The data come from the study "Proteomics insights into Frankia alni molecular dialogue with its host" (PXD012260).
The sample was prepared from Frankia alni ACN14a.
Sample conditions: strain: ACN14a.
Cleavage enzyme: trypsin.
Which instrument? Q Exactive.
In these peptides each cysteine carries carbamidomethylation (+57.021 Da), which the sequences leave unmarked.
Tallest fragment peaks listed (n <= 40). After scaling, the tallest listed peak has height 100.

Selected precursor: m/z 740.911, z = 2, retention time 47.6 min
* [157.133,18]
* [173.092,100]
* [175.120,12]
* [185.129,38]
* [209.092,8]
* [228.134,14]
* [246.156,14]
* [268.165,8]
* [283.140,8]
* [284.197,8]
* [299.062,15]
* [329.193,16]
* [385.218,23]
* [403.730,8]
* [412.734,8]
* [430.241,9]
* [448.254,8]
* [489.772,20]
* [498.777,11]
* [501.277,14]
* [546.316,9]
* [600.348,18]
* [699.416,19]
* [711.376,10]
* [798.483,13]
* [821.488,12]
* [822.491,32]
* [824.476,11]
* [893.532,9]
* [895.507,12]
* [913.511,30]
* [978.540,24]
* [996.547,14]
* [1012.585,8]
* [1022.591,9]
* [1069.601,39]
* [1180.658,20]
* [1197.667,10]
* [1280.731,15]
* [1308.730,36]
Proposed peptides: {"RIDPAGTIATIAQPG": "99%"}
Mods: none; Elemental formula: C64H109N19O21; Measured neutral mass: 1479.807 Da
Peak assignments: 173.09 -> y2, 385.22 -> b3, 711.38 -> b7, 412.73 -> b8(2+), 895.51 -> b9, 448.25 -> b9(2+), 996.55 -> b10, 498.78 -> b10(2+), 1180.66 -> b12, 1308.73 -> b13, 283.14 -> y3-18, 403.73 -> b8-18(2+), 978.54 -> b10-18, 489.77 -> b10-18(2+), 546.32 -> b11-18(2+), 1280.73 -> a13, 157.13 -> internal-IA-28, 185.13 -> internal-IA